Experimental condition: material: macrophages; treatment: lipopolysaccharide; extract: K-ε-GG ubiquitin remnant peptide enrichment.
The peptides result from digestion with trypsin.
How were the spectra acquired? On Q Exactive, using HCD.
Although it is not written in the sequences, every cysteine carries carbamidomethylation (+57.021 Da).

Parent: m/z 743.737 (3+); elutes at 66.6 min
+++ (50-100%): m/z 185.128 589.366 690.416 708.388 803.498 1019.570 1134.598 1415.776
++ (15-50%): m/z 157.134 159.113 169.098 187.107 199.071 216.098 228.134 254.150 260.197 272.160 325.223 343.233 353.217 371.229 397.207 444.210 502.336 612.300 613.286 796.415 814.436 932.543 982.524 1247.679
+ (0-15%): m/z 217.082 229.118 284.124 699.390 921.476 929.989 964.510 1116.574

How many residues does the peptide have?
A total of 20 residues.

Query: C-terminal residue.
It is lysine (K).

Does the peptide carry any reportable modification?
Yes. Modification(s): a diglycine remnant of ubiquitin on K18.

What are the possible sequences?
LASVLNTDPALDSELTSK[GG]LK
Match confidence: confident, 99%
Also possible: none found

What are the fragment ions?
260.20: y2
502.34: y3
589.37: y4
690.42: y5
803.50: y6
932.54: y7
1019.57: y8
1134.60: y9
1247.68: y10
1415.78: y12
708.39: y12++
929.99: y16++
185.13: b2
272.16: b3
371.23: b4
814.44: b8
982.52: b10
1116.57: y9-H2O
921.48: y16-NH3++
254.15: b3-H2O
353.22: b4-H2O
796.42: b8-H2O
964.51: b10-H2O
157.13: a2
343.23: a4
159.11: int SV-CO
169.10: int PA
187.11: int SV
199.07: int TD-H2O
216.10: int NT
217.08: int TD
228.13: int LN
229.12: int LD
284.12: int DPA
397.21: int DPAL
444.21: int LNTD
613.29: int PALDSE

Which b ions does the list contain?
b2, b3, b4, b8 and b10.

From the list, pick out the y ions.
y2, y3, y4, y5, y6, y7, y8, y9, y10, y12 and y16.

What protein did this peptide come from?
Dipeptidyl peptidase 3 (Dpp3, Q99KK7), residues 216 to 235; the same sequence is also encoded elsewhere (other genes: 1).